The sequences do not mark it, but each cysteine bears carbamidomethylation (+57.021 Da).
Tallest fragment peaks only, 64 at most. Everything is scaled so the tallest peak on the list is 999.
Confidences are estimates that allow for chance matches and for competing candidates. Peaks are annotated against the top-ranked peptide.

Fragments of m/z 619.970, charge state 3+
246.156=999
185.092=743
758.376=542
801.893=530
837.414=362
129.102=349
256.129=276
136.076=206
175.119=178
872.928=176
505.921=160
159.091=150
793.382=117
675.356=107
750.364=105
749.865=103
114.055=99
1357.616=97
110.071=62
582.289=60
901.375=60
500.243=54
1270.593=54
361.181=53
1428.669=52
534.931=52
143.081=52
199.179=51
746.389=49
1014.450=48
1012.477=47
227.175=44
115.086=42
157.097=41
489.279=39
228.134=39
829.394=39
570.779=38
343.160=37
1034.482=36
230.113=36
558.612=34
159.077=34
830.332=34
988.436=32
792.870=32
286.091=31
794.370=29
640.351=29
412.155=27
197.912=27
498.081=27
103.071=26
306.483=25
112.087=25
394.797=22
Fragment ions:
m/z 112.087: imm R-NH3
m/z 114.055: b1
m/z 115.086: internal-AA-CO
m/z 143.081: internal-AA
m/z 157.097: a2
m/z 159.077: internal-AS
m/z 159.091: imm W
m/z 175.119: y1
m/z 185.092: b2
m/z 228.134: a3
m/z 230.113: internal-AAS
m/z 246.156: y2
m/z 256.129: b3
m/z 343.160: b4
m/z 361.181: y3
m/z 489.279: y4
m/z 534.931: y13+++
m/z 558.612: y14+++
m/z 582.289: y15+++
m/z 675.356: y5
m/z 746.389: y6
m/z 749.865: y12-NH3++
m/z 750.364: y12-NH3++ M+1
m/z 758.376: y12++
m/z 793.382: y13-NH3++
m/z 801.893: y13++
m/z 837.414: y14++
m/z 872.928: y15++
m/z 1034.482: y8
Proposed peptide: (ac)-AAASPLRDCQAWKDAR
Chance of being right: 99%
Modified residues: acetylation on the N-terminus; Theoretical neutral mass: 1856.8952 Da; Share of listed intensity explained: 75%; Bond coverage: 11 of 15; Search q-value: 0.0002; Taxon: Homo sapiens; Precursor neutral mass: 1856.888 Da; Residues whose order the peaks leave open: P5-D8, C9-Q10

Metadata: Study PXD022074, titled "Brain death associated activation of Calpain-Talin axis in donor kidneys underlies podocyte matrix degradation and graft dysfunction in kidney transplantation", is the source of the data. Sample source (organism): Homo sapiens. Conditions of this sample: run type: fraction series; material: kidney cortex biopsy, pooled; fraction: gel slice 14. The protein sample was treated with trypsin for digestion. Acquired on Q Exactive HF.